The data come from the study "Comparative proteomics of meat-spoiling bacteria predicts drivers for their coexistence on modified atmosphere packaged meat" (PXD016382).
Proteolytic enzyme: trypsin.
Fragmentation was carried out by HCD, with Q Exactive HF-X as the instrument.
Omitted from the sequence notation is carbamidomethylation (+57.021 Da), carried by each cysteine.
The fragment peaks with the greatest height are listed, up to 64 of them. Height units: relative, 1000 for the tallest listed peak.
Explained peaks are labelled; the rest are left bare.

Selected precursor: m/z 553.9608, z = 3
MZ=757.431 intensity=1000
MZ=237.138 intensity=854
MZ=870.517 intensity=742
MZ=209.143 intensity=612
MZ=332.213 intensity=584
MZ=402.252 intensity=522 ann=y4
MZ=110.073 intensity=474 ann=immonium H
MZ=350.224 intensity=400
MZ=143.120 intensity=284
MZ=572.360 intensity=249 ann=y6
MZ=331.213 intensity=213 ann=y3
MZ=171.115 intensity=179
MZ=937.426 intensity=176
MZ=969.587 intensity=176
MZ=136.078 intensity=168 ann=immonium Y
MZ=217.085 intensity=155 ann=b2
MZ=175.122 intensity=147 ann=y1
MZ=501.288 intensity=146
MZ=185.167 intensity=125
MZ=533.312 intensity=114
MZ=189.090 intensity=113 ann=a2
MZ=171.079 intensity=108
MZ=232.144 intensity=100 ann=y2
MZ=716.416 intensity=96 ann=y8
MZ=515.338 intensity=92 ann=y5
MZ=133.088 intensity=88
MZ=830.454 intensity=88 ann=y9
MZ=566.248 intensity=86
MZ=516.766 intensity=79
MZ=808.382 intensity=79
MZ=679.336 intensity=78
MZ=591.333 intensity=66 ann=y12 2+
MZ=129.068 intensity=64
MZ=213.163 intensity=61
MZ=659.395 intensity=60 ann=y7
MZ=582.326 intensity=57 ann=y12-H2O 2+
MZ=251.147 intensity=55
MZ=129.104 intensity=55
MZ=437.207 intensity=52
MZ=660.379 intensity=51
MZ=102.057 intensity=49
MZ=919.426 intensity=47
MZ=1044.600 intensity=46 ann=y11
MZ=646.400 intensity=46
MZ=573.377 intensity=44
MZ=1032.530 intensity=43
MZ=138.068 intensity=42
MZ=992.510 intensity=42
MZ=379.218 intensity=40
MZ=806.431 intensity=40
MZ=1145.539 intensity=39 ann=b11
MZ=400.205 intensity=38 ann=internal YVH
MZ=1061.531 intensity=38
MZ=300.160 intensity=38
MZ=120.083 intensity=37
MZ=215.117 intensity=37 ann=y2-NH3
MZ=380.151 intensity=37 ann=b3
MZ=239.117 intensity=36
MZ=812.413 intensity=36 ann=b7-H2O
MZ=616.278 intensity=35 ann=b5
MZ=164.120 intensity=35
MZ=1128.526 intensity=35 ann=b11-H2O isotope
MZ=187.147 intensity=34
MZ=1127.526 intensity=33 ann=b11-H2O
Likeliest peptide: TDYVHTLNGSGLAVGR [99%]
PTMs: none | Molecular formula: C71H114N22O24 | Calculated monoisotopic mass: 1658.8376 Da | Mass error: +13.8 ppm | Explained intensity: 30% | Bonds covered: 13 of 15 | From protein: Serine--tRNA ligase (serS, A0AAW8RA39) | Position in protein: 375-390 | Precursor neutral mass: 1658.861 Da | Residues whose order the peaks leave open: T1-D2, T6-L7
Probably co-isolated: AVEEIEMMR [z=2] - b2 171.12, b3 300.16, y3 437.21, y4 566.25, y5 679.34, y6 808.38, y7 937.43